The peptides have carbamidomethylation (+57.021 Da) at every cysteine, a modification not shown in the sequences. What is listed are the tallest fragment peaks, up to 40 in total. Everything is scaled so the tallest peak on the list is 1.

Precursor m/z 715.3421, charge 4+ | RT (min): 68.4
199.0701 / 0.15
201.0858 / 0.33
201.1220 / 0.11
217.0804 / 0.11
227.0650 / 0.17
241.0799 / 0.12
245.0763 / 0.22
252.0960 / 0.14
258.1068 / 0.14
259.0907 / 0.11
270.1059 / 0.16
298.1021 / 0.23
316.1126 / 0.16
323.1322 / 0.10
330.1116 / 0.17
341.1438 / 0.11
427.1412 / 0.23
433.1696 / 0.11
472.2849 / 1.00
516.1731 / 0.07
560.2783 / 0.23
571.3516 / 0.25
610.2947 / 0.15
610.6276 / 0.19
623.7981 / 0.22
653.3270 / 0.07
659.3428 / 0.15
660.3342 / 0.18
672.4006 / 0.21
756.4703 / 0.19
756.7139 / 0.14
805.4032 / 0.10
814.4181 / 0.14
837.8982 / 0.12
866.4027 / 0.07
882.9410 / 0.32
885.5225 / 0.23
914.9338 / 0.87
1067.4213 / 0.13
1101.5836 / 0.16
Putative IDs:
1. EDAEEQTVKPGPEEAM(ox)SEEGKVPLSR, highly likely
PTMs: oxidation on M16 | Elemental formula: C118H192N32O48S | Precursor mass error: +3.7 ppm | Backbone bonds with an ion: 12 of 25 | Protein: Microtubule-associated protein 1A (Map1a, Q9QYR6) | Protein positions: 1036-1061 | Species: Mus musculus | Neutral mass: 2857.339 Da
Fragment assignments:
472.2849,y4+
571.3516,y5+
756.4703,y7+
885.5225,y8+
1101.5836,y10+
660.3342,y12++
837.8982,y15++
866.4027,y16++
914.9338,y17++
610.2947,y17+++
805.4032,y22+++
245.0763,b2+
316.1126,b3+
882.9410,y17-CH4SO++
227.0650,b2-H2O+
298.1021,b3-H2O+
427.1412,b4-H2O+
217.0804,a2+
201.0858,AE internal
201.1220,TV internal
241.0799,EE-H2O internal
258.1068,EQ internal
259.0907,EE internal
610.6276,y17+++ isotope

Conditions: Species sampled: Mus musculus. Experimental condition: treatment: proximity labeling with Lamp1 bait. Digestion protease: trypsin. Instrument and fragmentation method: Q Exactive, HCD.